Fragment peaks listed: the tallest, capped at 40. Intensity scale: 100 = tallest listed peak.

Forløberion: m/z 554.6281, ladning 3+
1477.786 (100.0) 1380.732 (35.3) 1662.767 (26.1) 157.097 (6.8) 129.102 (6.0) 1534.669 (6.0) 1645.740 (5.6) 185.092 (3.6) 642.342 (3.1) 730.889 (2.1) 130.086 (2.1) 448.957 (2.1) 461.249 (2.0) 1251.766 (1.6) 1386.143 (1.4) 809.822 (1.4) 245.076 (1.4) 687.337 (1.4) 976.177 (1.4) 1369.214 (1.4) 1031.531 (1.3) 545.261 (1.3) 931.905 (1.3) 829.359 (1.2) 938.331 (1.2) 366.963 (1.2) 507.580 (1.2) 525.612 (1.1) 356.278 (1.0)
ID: SPPPPRPVGTSQASQR
Certainty: 0.80
Observed mass: 1660.862 Da
Ions assigned: a2 (157.097), b2 (185.092), y4 (461.249), y12(2+) (642.342), y14-NH3(2+) (730.889), y13 (1380.732), y14 (1477.786)

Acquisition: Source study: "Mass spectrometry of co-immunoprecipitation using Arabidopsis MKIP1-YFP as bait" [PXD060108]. The sample derives from Arabidopsis thaliana. Sample details: strain: Col-0; extract: anti-YFP co-immunoprecipitate. The protease used was trypsin. The data come from Q Exactive. Peaks come from MaxQuant's processed lists, in which most multiply charged fragments are given as 1+.